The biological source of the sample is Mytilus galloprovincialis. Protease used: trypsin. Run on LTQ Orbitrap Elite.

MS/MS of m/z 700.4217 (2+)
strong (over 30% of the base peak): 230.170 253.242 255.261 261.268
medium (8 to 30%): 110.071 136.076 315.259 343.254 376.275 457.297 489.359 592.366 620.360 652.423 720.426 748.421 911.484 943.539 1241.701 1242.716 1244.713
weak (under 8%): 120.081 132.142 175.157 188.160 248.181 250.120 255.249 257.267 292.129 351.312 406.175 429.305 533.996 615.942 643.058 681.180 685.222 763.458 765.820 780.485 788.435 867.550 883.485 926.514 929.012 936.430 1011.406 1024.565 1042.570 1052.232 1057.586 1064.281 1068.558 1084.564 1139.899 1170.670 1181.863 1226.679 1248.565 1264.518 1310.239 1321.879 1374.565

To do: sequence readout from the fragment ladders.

For the precursor at m/z 700.4217 in charge state 2+, the neutral mass is 1398.829 Da.

The y-ion series, read from the C-terminus, with a start of 19.018 (water plus a proton):
y1 376.275: +357.257 = K(+229.16)
y2 489.359: +113.084 = L/I
y3 652.423: +163.064 = Y
y4 780.485: +128.062 = Q
y5 943.539: +163.054 = Y
y6 1057.586: +114.047 = N
Mass difference, last y ion to MH+: 342.25 = L/I with the terminal +229.16

b series, read from the N-terminus, beginning at a proton (1.007):
b1 343.254: +342.247 = L/I with the terminal +229.16
b2 457.297: +114.043 = N
b3 620.360: +163.063 = Y
b4 748.421: +128.061 = Q
b5 911.484: +163.063 = Y
b6 1024.565: +113.081 = L/I
MH+ minus water minus the last b ion: 357.26 = K(+229.16)

The peptide in the match is (tmt)-LNYQYLK(tmt), at 1398.828 Da by calculation. The steps do not tell L from I, so the letters chosen there are not shown by the ladders.

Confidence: confident
Labelled peaks: {"376.275": "y1", "489.359": "y2", "652.423": "y3", "780.485": "y4", "943.539": "y5", "1057.586": "y6", "343.254": "b1", "457.297": "b2", "620.360": "b3", "748.421": "b4", "911.484": "b5", "1024.565": "b6", "763.458": "y4-NH3", "926.514": "y5-NH3", "315.259": "a1", "429.305": "a2", "592.366": "a3", "720.426": "a4", "883.485": "a5", "406.175": "internal NYQ", "136.076": "immonium Y", "230.170": "intact tag"}